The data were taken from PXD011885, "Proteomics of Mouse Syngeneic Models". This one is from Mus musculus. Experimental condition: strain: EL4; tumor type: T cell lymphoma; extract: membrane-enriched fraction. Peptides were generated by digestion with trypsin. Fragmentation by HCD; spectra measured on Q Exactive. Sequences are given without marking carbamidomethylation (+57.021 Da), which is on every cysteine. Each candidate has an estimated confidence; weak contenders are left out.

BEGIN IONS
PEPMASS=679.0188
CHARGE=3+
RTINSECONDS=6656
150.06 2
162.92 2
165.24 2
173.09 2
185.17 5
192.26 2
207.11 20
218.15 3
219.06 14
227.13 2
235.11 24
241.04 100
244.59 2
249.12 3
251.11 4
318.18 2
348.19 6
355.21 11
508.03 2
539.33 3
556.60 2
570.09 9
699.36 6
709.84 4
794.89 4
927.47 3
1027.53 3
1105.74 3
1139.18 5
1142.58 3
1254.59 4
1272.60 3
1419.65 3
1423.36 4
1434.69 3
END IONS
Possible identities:
1) AYLVGLFEDTNLCAIHAK [0.99]
Chemical formula: C92H143N23O27S; Theoretical neutral mass: 2034.0244 Da; Mass error: +5.0 ppm; Explained intensity: 35%; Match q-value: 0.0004; Termini: one end was not made by the enzyme; Stretches of unproven order: A1-Y2, G5-L6, F7-E8, T10-L12, A14-I15, A17-K18
Peak identities:
235.11	b2
207.11	a2
355.21	y3
699.36	y6
348.19	b3
794.89	y14^2
709.84	y12^2
1254.59	y11-NH3
1142.58	y10
1027.53	y9
539.33	y5
218.15	y2
318.18	GLF internal